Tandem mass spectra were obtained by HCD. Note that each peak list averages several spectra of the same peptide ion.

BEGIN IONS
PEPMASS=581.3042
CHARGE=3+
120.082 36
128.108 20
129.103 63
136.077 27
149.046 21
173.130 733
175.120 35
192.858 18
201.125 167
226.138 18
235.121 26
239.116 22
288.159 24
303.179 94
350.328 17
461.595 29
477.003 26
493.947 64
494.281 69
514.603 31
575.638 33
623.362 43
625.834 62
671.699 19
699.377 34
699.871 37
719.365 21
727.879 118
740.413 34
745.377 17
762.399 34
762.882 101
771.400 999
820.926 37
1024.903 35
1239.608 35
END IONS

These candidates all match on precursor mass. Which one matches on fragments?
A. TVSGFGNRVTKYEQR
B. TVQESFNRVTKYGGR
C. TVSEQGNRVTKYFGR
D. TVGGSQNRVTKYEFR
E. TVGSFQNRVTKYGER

A

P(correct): 99%
Marked peaks: 120.082 = immonium F, 136.077 = immonium Y, 173.130 = a2, 175.120 = y1, 201.125 = b2, 288.159 = b3, 303.179 = y2, 514.603 = y13^3, 575.638 = precursor-NH3^3, 625.834 = y10^2, 699.377 = y11^2, 699.871 = y11^2+i, 719.365 = y12-NH3^2, 727.879 = y12^2, 762.399 = y13-H2O^2, 762.882 = y13-NH3^2, 771.400 = y13^2, 820.926 = y14^2